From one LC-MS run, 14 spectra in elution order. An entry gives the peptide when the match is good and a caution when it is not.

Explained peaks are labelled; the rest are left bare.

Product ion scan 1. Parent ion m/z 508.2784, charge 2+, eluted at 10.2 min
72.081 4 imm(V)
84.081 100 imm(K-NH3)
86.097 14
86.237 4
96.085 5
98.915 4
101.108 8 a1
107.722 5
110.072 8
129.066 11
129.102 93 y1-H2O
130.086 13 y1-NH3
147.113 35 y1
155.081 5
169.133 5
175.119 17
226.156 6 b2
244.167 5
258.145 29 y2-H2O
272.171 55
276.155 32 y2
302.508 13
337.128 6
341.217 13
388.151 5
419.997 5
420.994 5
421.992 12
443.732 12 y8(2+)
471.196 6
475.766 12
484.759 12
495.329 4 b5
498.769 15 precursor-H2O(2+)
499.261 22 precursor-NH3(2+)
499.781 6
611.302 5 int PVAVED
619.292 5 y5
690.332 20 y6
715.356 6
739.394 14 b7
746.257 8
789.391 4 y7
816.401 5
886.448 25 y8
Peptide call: KPVAVEDEK via the M+1 peak (confidence 0.99)
Monoisotopic mass: 1013.5393 Da | Intensity explained: 64% | Bonds covered: 7 of 8 | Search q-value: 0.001 | Order taken from the database: E6-D7

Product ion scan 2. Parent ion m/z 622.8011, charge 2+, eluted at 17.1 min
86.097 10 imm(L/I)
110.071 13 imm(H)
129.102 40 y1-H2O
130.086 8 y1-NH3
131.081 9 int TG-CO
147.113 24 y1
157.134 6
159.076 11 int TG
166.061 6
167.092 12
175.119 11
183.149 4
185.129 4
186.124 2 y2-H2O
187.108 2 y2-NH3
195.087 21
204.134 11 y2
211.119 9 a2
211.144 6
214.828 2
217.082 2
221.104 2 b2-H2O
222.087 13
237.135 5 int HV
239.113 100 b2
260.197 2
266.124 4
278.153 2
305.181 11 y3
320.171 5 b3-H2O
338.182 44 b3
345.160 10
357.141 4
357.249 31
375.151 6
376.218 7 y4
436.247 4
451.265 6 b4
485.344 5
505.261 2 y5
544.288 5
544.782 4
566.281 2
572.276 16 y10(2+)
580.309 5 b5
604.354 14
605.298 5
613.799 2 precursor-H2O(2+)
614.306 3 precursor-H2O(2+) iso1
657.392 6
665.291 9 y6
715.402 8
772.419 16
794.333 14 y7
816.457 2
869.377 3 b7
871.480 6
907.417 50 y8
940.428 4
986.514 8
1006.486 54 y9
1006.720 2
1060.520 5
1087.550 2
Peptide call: THVLEC(cam)EATGK (confidence 0.99)
Monoisotopic mass: 1243.5867 Da | Precursor mass error: +0.8 ppm | Intensity explained: 66% | Bonds covered: 10 of 10 | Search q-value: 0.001 | Order taken from the database: none

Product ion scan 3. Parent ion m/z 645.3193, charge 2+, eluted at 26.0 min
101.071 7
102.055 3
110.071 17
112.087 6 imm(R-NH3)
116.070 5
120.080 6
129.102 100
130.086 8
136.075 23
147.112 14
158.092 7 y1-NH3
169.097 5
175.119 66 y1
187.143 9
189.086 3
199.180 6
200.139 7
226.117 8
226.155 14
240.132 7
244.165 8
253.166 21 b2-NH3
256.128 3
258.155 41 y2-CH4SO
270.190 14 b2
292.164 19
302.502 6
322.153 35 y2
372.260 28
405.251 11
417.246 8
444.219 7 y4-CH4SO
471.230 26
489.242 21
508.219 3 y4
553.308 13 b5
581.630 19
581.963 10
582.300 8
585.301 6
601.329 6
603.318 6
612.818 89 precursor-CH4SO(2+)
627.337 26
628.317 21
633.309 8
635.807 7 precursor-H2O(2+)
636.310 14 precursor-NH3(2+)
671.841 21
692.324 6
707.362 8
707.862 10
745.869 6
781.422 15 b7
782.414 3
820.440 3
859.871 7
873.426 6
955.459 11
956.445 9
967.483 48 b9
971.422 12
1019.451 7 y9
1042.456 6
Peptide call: IRPADIDADM(ox)R via the M+1 peak (confidence 0.99)
Monoisotopic mass: 1287.6241 Da | Intensity explained: 40% | Bonds covered: 5 of 10 | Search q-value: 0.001 | Order taken from the database: I1-R2, P3-D5, I6-D7, A8-D9

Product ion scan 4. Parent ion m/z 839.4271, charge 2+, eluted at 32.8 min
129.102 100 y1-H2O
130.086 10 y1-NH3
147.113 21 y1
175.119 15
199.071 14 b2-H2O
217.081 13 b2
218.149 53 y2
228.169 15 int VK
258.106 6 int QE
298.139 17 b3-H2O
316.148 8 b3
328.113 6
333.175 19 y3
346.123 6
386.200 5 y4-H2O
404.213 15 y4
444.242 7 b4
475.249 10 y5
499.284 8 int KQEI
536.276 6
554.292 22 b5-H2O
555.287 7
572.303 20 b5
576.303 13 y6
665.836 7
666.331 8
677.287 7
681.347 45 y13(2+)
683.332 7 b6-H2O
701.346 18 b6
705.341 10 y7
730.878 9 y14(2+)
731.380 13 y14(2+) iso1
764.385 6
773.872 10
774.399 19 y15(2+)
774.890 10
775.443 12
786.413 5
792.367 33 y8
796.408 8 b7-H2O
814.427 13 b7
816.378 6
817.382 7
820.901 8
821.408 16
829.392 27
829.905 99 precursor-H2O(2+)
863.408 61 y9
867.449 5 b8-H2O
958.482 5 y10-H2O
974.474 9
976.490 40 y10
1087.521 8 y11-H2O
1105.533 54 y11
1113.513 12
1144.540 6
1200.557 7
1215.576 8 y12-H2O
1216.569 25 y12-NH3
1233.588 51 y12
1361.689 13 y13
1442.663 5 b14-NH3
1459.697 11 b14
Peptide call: ESVKQEIASETAADAK via the M+1 peak (confidence 0.99)
Monoisotopic mass: 1675.8265 Da | Intensity explained: 82% | Bonds covered: 15 of 15 | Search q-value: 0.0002 | Order taken from the database: none

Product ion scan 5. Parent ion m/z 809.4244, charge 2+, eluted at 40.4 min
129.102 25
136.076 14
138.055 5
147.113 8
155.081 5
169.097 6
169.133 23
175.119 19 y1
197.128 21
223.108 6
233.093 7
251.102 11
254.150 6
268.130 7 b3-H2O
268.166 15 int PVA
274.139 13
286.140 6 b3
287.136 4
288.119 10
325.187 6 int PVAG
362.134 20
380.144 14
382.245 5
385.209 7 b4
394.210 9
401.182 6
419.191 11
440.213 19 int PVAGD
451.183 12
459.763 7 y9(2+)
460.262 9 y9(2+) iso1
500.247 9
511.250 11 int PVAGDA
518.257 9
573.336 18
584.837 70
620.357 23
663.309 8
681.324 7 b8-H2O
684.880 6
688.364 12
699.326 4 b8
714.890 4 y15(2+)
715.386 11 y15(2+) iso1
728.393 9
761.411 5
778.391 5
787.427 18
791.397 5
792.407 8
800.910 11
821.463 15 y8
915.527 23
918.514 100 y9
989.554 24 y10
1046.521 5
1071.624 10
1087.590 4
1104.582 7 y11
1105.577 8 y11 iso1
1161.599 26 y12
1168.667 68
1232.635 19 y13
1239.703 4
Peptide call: STPVAGDAPPPAINGPR via the M+1 peak (confidence 0.99)
Monoisotopic mass: 1615.8318 Da | Intensity explained: 37% | Bonds covered: 9 of 16 | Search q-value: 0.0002 | Species: Nasonia vitripennis | Order taken from the database: S1-T2, P10-P16

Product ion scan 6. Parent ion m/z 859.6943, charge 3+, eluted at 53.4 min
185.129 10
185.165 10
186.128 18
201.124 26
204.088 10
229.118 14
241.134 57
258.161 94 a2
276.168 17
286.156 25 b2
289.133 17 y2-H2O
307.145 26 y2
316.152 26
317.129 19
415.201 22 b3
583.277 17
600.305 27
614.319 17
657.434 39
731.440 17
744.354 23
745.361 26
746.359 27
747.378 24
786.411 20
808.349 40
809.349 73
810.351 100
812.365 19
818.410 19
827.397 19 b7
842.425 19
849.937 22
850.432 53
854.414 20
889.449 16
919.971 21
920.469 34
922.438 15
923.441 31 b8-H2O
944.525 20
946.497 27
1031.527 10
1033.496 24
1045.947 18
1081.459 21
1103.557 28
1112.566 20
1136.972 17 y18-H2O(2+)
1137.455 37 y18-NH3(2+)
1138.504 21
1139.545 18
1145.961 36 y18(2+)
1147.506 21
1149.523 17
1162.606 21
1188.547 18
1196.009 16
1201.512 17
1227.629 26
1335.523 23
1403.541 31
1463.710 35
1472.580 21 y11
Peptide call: WVEALNNNYHSQC(cam)FNC(cam)TMC(cam)K via the M+1 peak (confidence 0.30)

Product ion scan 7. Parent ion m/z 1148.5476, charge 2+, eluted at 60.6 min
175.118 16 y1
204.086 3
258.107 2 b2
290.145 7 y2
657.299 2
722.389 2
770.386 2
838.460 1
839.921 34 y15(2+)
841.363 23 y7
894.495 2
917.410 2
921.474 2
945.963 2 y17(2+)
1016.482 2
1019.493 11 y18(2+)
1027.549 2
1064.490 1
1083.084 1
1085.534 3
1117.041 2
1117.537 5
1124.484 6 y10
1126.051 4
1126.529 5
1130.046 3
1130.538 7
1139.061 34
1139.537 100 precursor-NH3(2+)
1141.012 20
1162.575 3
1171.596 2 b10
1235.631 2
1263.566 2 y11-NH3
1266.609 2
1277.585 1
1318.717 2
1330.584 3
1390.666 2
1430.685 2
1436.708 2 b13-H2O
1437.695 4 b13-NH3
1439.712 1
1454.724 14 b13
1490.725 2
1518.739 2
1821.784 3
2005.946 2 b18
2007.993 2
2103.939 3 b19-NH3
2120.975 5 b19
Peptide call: QEFPDATIIRPADTYGTEDR via the M+1 peak (confidence 0.90)
Monoisotopic mass: 2294.0815 Da | Intensity explained: 65% | Bonds covered: 7 of 19 | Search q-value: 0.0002 | Species: Nasonia vitripennis | Order taken from the database: Q1-E2, P4-D5, A6-R10, P11-D13, T14-E18

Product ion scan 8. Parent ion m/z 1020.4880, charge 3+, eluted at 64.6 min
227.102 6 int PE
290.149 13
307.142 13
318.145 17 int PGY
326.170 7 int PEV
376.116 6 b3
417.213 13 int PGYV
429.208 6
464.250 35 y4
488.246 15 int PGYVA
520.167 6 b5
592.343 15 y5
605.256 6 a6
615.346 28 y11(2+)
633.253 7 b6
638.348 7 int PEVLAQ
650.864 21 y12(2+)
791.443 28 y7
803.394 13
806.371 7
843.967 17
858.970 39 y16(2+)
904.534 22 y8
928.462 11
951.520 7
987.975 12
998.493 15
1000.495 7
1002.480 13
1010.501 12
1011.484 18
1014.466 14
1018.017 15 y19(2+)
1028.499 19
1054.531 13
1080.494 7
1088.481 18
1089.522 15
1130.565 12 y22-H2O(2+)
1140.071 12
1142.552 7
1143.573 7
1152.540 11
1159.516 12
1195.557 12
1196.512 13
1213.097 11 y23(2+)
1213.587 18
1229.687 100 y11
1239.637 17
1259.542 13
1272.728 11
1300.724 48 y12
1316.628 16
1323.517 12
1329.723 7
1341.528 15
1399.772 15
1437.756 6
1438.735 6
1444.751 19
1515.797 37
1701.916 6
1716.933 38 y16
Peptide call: MEDSGIM(ox)ATAC(cam)GTPGYVAPEVLAQKPYGK via the M+2 peak (confidence 0.90)
Monoisotopic mass: 3056.4293 Da | Intensity explained: 49% | Bonds covered: 11 of 28 | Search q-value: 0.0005 | Order taken from the database: M1-D3, S4-G5, M7-A10, C11-T13, P14-V17, P19-V21, A23-Q24, P26-K29

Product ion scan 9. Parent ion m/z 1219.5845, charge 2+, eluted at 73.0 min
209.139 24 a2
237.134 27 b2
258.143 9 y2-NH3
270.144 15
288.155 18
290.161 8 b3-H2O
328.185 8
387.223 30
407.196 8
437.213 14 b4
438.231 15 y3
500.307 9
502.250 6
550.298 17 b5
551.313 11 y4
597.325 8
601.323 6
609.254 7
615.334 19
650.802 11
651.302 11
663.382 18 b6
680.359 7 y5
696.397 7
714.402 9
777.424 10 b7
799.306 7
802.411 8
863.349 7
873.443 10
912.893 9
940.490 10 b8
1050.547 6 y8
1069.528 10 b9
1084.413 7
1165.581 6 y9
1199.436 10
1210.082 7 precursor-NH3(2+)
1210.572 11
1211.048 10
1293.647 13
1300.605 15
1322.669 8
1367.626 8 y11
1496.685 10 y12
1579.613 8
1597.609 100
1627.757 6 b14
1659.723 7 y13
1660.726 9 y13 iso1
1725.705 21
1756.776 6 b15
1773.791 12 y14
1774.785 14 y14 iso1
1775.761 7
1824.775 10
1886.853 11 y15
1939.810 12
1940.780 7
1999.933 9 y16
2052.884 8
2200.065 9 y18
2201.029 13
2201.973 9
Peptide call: HVAELLNYESDDQLEELYQK via the M+2 peak (confidence 0.99)
Monoisotopic mass: 2435.1492 Da | Intensity explained: 38% | Bonds covered: 13 of 19 | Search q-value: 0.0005 | Species: Nasonia vitripennis | Order taken from the database: H1-V2, A3-E4, S10-D11, Q13-L14, Y18-K20

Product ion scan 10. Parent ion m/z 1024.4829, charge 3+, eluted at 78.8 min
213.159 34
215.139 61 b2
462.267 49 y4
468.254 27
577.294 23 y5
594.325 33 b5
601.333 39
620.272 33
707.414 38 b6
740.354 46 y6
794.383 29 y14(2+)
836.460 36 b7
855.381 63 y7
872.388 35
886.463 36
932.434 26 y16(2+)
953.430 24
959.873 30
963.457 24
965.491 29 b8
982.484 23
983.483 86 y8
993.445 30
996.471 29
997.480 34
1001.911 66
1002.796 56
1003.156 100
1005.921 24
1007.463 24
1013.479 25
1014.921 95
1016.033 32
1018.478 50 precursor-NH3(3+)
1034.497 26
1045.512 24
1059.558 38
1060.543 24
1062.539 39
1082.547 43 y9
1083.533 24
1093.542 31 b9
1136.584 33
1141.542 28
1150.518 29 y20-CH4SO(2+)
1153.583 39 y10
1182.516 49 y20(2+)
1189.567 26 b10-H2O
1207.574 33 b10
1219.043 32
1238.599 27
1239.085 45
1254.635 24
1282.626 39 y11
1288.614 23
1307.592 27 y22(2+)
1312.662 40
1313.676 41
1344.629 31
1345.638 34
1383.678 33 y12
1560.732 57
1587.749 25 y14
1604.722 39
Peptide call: TLIEHLEEQNM(ox)EGFTEAVKDYDSISR via the M+1 peak (confidence 0.99)
Monoisotopic mass: 3069.4237 Da | Intensity explained: 39% | Bonds covered: 18 of 25 | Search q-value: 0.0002 | Species: Nasonia vitripennis | Order taken from the database: T1-L2, I3-E4, M11-E12, G13-F14, S23-R26

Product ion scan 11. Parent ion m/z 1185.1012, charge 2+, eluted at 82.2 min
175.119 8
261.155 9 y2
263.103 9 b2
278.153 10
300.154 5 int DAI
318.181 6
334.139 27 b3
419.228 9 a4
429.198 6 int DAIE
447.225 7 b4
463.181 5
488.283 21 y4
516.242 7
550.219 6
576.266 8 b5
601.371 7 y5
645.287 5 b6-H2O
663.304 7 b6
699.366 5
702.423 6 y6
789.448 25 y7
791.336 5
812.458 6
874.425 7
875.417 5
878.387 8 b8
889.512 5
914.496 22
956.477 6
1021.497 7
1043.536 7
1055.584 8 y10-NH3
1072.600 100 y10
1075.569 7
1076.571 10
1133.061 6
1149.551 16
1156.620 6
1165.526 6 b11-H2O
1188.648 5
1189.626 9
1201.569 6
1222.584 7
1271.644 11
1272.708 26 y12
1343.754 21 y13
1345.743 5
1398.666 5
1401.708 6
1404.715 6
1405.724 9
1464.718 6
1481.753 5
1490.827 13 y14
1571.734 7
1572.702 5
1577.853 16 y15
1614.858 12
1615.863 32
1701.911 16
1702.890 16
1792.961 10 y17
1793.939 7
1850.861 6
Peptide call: FDAIESQSFASLPSVSTINLNK via the M+1 peak (confidence 0.98)
Monoisotopic mass: 2367.1958 Da | Intensity explained: 51% | Bonds covered: 15 of 21 | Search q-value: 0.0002 | Species: Nasonia vitripennis | Order taken from the database: F1-D2, S11-L12, P13-V15, N19-L20, N21-K22

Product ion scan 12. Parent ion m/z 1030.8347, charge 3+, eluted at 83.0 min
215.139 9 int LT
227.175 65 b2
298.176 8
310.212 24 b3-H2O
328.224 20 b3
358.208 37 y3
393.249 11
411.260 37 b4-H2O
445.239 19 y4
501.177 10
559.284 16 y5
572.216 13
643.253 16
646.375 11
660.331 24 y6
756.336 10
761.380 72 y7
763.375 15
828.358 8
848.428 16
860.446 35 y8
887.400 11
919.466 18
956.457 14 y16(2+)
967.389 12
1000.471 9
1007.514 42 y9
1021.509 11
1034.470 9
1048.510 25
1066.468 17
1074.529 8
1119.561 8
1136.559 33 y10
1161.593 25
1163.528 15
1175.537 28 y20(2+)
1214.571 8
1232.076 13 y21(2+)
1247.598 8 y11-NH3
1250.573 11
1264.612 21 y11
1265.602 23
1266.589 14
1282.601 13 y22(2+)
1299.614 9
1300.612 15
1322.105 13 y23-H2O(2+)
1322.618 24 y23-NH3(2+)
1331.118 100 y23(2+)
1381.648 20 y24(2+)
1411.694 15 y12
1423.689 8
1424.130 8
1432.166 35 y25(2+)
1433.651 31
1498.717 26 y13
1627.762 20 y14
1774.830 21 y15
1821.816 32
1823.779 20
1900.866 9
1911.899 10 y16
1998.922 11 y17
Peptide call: LLTTPTLGYMSHFESFQEFVTTNSPNK via the M+1 peak (confidence 0.99)
Monoisotopic mass: 3088.4852 Da | Intensity explained: 63% | Bonds covered: 21 of 26 | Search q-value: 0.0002 | Order taken from the database: G8-M10, P25-K27

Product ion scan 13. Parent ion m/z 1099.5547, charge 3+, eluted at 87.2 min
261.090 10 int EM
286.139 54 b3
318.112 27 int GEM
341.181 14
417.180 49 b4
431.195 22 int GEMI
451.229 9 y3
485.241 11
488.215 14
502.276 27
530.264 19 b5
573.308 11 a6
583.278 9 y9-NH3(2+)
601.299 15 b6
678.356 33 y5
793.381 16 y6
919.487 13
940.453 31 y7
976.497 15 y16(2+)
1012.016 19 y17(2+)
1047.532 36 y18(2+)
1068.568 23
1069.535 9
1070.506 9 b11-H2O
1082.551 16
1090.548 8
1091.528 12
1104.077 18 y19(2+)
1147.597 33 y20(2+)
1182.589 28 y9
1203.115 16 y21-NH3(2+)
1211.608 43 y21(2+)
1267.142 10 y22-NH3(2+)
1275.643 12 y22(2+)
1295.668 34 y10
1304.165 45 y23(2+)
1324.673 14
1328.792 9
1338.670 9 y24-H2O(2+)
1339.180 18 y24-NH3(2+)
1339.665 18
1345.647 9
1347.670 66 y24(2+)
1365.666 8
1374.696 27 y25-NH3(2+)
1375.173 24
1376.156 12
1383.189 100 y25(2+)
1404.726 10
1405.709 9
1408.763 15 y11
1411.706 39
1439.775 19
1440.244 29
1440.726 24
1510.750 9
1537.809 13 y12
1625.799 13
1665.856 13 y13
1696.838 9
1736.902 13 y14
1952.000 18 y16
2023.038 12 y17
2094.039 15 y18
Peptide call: VGEMIASGQQSIAASQAQEILNKFDNLFER via the M+2 peak (confidence 0.99)
Monoisotopic mass: 3293.6350 Da | Intensity explained: 70% | Bonds covered: 22 of 29 | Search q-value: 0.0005 | Order taken from the database: V1-E3, S15-Q16, N22-K23, N26-L27, F28-R30

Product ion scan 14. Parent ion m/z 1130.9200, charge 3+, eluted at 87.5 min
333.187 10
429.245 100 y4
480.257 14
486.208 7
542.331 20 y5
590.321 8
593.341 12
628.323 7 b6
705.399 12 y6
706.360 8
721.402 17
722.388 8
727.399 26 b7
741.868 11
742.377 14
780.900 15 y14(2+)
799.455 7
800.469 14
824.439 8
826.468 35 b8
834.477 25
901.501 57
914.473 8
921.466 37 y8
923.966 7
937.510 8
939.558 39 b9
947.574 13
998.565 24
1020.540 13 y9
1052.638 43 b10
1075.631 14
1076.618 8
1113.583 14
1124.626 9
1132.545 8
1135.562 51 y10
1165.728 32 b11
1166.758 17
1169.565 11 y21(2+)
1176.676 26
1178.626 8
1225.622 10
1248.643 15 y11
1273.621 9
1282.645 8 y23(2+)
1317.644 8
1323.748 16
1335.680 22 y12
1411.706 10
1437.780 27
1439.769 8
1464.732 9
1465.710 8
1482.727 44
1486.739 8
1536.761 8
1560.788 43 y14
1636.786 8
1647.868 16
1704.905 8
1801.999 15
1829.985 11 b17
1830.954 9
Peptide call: KIADEAVVLLINFSNDSPQSIDVSEYLPNAK via the M+1 peak (confidence 0.90)
Monoisotopic mass: 3388.7402 Da | Intensity explained: 47% | Bonds covered: 15 of 30 | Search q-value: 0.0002 | Species: Nasonia vitripennis | Order taken from the database: K1-A6, N12-S17, P18-Q19, S24-E25, P28-K31

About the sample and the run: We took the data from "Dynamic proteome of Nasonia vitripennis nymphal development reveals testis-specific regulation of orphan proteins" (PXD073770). The sample was sourced from Nasonia vitripennis. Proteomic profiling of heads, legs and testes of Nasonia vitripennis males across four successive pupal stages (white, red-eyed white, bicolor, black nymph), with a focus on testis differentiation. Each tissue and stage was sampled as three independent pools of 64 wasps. Proteins were digested with trypsin. The experiment used Q Exactive HF as its mass spectrometer.